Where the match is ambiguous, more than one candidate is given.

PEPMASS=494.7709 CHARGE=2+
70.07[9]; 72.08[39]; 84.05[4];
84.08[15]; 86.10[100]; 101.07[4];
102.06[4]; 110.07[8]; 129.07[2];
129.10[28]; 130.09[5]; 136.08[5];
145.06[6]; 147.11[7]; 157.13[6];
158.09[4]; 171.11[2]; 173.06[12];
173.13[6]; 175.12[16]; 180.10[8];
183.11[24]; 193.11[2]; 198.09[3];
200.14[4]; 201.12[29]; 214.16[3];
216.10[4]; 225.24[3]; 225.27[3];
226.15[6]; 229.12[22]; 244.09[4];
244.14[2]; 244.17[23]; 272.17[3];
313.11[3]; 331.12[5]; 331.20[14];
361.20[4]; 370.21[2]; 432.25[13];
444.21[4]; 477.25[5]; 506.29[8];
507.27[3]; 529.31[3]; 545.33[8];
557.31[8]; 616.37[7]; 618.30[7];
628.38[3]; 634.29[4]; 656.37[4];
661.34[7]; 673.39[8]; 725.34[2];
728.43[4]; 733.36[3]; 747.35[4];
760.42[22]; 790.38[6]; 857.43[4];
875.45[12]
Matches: {"LDSGAITSPK": 0.99}
Mass error: +3.6 ppm; Share of listed intensity explained: 61%; Bond coverage: 9 of 9; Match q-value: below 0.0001; Observed mass: 987.527 Da; Residues whose order the peaks leave open: none
Ions assigned: 147.11 (y1) | 244.17 (y2) | 331.20 (y3) | 432.25 (y4) | 545.33 (y5) | 616.37 (y6) | 673.39 (y7) | 760.42 (y8) | 875.45 (y9) | 229.12 (b2) | 444.21 (b5) | 129.10 (y1-H2O) | 130.09 (y1-NH3) | 226.15 (y2-H2O) | 656.37 (y7-NH3) | 857.43 (y9-H2O) | 201.12 (a2) | 101.07 (internal GA-CO) | 129.07 (internal GA) | 145.06 (internal SG) | 198.09 (internal SGA-H2O) | 216.10 (internal SGA) | 331.12 (internal DSGA) | 70.07 (P immonium) | 84.08 (K-NH3 immonium) | 86.10 (L/I immonium)

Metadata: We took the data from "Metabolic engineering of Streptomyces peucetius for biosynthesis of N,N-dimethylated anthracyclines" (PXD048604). The analysed material came from Streptomyces peucetius subsp. caesius. The enzyme used for digestion was trypsin. The mass spectrometer used was Q Exactive HF, with HCD as the fragmentation method.